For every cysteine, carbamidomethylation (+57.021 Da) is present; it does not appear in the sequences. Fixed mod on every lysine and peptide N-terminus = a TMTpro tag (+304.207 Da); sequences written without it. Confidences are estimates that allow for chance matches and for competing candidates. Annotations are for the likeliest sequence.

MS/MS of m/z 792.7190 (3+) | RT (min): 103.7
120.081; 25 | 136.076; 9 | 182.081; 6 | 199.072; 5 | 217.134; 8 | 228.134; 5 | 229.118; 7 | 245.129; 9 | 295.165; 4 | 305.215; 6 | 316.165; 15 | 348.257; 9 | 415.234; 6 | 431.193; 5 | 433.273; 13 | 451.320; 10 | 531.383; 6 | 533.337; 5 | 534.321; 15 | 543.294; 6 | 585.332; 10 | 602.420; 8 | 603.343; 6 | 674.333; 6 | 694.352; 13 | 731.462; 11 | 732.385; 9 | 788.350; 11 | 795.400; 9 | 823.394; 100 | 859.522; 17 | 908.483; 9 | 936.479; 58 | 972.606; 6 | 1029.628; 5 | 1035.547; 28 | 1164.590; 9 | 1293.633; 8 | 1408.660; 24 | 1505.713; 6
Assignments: 182.081 is y1 +Y, 295.165 is y2 +I, 433.273 is b1 +Q, 534.321 is b2 +T, 694.352 is b3 +C, 823.394 is b4 +E, 936.479 is b5 +I, 1035.547 is b6 +V, 1164.590 is b7 +E, 1293.633 is b8 +E, 1408.660 is b9 +D, 1505.713 is b10 +P, 795.400 is a4, 908.483 is a5, 217.134 is int. PF-CO, 228.134 is int. VQ, 229.118 is int. VE, 245.129 is int. PF, 316.165 is int. PFA, 415.234 is int. PFAV, 431.193 is int. DPFA, 543.294 is int. PFAVQ, 674.333 is int. PFAVQM, 120.081 is imm F, 136.076 is imm Y, 305.215 is whole tag
Possible peptides:
1. QTCEIVEEDPFAVQMIY (confidence 0.99)
Calculated monoisotopic mass: 2375.1350 Da | Mass error: +0.1 ppm | Share of listed intensity explained: 78% | Bonds covered: 12 of 16 | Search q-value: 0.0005 | Species: Rattus norvegicus | Precursor neutral mass: 2375.135 Da | Order not fixed by the main ion series: F11-M15

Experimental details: This one is from Rattus norvegicus. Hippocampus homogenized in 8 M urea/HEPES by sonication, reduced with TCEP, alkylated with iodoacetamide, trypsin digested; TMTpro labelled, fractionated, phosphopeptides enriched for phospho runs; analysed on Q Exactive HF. Conditions of this sample: material: hippocampus; time: young adult (8 weeks old at start); tmt mix: ethanol gavage and water gavage rats; fraction: 11. Proteins were cut into peptides with trypsin. Measured on Q Exactive HF.